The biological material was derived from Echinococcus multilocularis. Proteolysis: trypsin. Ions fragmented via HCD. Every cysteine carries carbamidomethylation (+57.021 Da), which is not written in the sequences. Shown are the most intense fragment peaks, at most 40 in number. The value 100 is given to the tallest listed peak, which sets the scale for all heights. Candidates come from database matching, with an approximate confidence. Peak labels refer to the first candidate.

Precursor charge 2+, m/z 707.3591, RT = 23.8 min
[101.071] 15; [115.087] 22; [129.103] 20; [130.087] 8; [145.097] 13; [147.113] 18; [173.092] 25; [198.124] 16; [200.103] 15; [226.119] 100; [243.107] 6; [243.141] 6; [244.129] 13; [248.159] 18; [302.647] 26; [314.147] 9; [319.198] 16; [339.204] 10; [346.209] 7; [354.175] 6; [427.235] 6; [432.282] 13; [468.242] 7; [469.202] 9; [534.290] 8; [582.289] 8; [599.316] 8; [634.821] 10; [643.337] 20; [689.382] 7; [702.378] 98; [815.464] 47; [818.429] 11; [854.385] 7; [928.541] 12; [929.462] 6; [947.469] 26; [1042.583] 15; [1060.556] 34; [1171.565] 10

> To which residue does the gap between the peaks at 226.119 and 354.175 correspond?
The step is 128.056; glutamine (Q) has residue mass 128.059 and matches it.

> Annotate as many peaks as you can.
147.11 y1 +K; 248.16 y2 +T; 319.20 y3 +A; 432.28 y4 +L; 689.38 y6 +QE; 818.43 y7 +E; 947.47 y8 +E; 1060.56 y9 +I; 643.34 y11++ +PQ; 226.12 b3 +GAP; 354.18 b4 +Q; 129.10 y1-H2O; 130.09 y1-NH3; 929.46 y8-H2O; 634.82 y11-NH3++; 101.07 a2; 198.12 a3; 145.10 int(AT-CO); 173.09 int(AT); 339.20 int(PQI)

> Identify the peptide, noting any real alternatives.
  GAPQIEEQELATK (very likely)

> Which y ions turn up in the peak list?
y1, y2, y3, y4, y6, y7, y8, y9 and y11.

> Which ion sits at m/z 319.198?
Peak m/z 319.198 -> y3: the last 3 residues (ATK), charge 1+.

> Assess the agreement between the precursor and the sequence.
We calculate m/z 707.3646, so the error is -7.8 ppm.

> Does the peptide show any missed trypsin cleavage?
None present.